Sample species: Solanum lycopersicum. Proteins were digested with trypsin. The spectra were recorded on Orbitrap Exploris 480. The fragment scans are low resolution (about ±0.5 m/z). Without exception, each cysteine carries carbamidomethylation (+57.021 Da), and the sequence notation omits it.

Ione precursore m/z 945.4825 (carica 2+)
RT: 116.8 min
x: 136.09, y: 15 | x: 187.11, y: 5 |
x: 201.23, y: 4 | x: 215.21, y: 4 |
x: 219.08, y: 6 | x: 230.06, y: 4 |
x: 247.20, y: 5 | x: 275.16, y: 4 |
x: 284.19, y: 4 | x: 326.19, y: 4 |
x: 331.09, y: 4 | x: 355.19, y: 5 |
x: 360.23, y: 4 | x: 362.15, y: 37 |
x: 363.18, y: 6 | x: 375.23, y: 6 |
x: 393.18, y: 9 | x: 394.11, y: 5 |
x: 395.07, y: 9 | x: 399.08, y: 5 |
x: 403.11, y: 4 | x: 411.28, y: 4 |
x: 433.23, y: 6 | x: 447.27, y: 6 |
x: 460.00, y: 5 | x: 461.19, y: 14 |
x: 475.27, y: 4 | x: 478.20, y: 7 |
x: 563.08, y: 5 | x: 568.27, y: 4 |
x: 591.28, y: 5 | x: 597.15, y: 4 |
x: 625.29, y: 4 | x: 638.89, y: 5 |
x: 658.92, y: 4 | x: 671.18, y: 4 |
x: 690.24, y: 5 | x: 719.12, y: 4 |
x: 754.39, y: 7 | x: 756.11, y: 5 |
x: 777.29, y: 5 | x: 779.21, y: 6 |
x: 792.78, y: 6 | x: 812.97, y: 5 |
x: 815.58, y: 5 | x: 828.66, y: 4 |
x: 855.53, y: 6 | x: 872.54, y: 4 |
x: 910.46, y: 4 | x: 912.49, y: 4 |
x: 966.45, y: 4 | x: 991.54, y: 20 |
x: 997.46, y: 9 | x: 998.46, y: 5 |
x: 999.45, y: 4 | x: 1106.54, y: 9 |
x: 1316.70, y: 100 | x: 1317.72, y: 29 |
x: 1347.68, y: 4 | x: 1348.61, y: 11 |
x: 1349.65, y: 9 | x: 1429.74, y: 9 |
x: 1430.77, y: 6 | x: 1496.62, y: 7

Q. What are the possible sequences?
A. DVM[Oxidation]VLPLDLTSGEESLR
Certainty: firm, 99%

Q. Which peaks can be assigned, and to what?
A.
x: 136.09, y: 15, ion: unassigned | x: 187.11, y: 5, ion: a2 |
x: 201.23, y: 4, ion: unassigned | x: 215.21, y: 4, ion: b2 |
x: 219.08, y: 6, ion: unassigned | x: 230.06, y: 4, ion: unassigned |
x: 247.20, y: 5, ion: unassigned | x: 275.16, y: 4, ion: unassigned |
x: 284.19, y: 4, ion: unassigned | x: 326.19, y: 4, ion: unassigned |
x: 331.09, y: 4, ion: unassigned | x: 355.19, y: 5, ion: unassigned |
x: 360.23, y: 4, ion: unassigned | x: 362.15, y: 37, ion: b3 |
x: 363.18, y: 6, ion: b3 iso1 | x: 375.23, y: 6, ion: y3 |
x: 393.18, y: 9, ion: unassigned | x: 394.11, y: 5, ion: unassigned |
x: 395.07, y: 9, ion: unassigned | x: 399.08, y: 5, ion: unassigned |
x: 403.11, y: 4, ion: unassigned | x: 411.28, y: 4, ion: unassigned |
x: 433.23, y: 6, ion: a4 | x: 447.27, y: 6, ion: unassigned |
x: 460.00, y: 5, ion: unassigned | x: 461.19, y: 14, ion: b4 |
x: 475.27, y: 4, ion: unassigned | x: 478.20, y: 7, ion: unassigned |
x: 563.08, y: 5, ion: unassigned | x: 568.27, y: 4, ion: unassigned |
x: 591.28, y: 5, ion: unassigned | x: 597.15, y: 4, ion: unassigned |
x: 625.29, y: 4, ion: unassigned | x: 638.89, y: 5, ion: unassigned |
x: 658.92, y: 4, ion: y12^2+ | x: 671.18, y: 4, ion: unassigned |
x: 690.24, y: 5, ion: y6 | x: 719.12, y: 4, ion: unassigned |
x: 754.39, y: 7, ion: unassigned | x: 756.11, y: 5, ion: unassigned |
x: 777.29, y: 5, ion: y7 | x: 779.21, y: 6, ion: unassigned |
x: 792.78, y: 6, ion: unassigned | x: 812.97, y: 5, ion: unassigned |
x: 815.58, y: 5, ion: unassigned | x: 828.66, y: 4, ion: unassigned |
x: 855.53, y: 6, ion: unassigned | x: 872.54, y: 4, ion: unassigned |
x: 910.46, y: 4, ion: unassigned | x: 912.49, y: 4, ion: unassigned |
x: 966.45, y: 4, ion: unassigned | x: 991.54, y: 20, ion: y9 |
x: 997.46, y: 9, ion: unassigned | x: 998.46, y: 5, ion: unassigned |
x: 999.45, y: 4, ion: unassigned | x: 1106.54, y: 9, ion: y10 |
x: 1316.70, y: 100, ion: y12 | x: 1317.72, y: 29, ion: y12 iso1 |
x: 1347.68, y: 4, ion: unassigned | x: 1348.61, y: 11, ion: unassigned |
x: 1349.65, y: 9, ion: unassigned | x: 1429.74, y: 9, ion: y13 |
x: 1430.77, y: 6, ion: y13 iso1 | x: 1496.62, y: 7, ion: unassigned

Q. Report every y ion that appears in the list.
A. y3, y6, y7, y9, y10, y12 and y13.

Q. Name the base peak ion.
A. Ion y12 is the peak at m/z 1316.70: the last 12 residues (PLDLTSGEESLR), charge 1+.